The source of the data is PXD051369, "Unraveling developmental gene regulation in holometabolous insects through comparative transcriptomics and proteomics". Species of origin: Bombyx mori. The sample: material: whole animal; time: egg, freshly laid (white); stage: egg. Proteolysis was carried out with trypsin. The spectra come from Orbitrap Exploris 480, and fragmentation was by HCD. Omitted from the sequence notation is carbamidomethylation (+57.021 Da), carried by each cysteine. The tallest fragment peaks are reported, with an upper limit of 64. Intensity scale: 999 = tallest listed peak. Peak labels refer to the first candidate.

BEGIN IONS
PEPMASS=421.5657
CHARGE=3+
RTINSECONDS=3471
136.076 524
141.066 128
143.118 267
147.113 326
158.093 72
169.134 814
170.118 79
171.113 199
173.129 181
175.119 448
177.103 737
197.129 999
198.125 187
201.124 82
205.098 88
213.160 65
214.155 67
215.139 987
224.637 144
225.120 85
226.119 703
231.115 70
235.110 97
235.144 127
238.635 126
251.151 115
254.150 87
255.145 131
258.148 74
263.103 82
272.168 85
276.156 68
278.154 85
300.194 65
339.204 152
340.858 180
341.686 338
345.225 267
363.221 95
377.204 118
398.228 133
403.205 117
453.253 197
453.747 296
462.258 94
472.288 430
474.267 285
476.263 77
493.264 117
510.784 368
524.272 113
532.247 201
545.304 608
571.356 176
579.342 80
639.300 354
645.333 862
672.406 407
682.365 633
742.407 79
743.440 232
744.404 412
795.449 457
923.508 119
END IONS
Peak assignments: y1-NH3 at 158.093, y1 at 175.119, a2 at 215.139, int. LPQ at 339.204, y9(3+) at 340.858, y6(2+) at 341.686, y3 at 345.225, y7(2+) at 398.228, y8-H2O(2+) at 453.253, y8-NH3(2+) at 453.747, y8(2+) at 462.258, y4 at 474.267, int. PQLH at 476.263, y9(2+) at 510.784, y5 at 545.304, y6 at 682.365, y7 at 795.449, y8 at 923.508
Top hit: ELPQLHAEAVR - secure, 99%
Modifications: none | Elemental formula: C55H91N17O17 | Theoretical neutral mass: 1261.6779 Da | Mass error: -2.1 ppm | Backbone bonds with an ion: 8 of 10 | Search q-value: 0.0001 | Neutral mass: 1261.675 Da | Residues whose order the peaks leave open: E1-L2, A9-V10
Probable co-eluting peptide: VATVSLPR, charge 2, m/z 421.76; its peaks: b2 at 171.113, y4 at 472.288, y5 at 571.356, y6 at 672.406, y7 at 743.440